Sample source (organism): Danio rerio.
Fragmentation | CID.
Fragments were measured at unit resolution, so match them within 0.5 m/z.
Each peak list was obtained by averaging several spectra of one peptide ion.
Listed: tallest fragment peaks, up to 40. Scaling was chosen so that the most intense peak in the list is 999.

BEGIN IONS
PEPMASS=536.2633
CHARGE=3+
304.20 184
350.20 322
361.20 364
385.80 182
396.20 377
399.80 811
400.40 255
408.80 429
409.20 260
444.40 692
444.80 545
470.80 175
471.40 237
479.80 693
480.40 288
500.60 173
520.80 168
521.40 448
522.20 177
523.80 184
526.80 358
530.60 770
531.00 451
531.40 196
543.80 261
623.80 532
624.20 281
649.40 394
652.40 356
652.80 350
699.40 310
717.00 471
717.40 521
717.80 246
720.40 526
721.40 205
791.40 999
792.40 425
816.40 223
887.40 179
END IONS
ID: HPLPANSVAAQC(+57.02)GER (very strong)
Formula: C66H107N23O22S; Calculated monoisotopic mass: 1605.7682 Da; Explained intensity: 58%; Order taken from the database: H1-V8
Interpreted peaks:
304.20: y_2
361.20: y_3
396.20: y_7 2+
408.80: b_8 2+
444.40: b_9 2+
470.80: b_10-H2O 2+
479.80: b_10 2+
521.40: y_4
530.60: prec-H2O 3+
543.80: b_11 2+
623.80: b_12 2+
649.40: y_5
652.40: b_13 2+
717.00: b_14 2+
720.40: y_6
721.40: y_6 isotope
791.40: y_7
792.40: y_7 isotope
816.40: b_8
887.40: b_9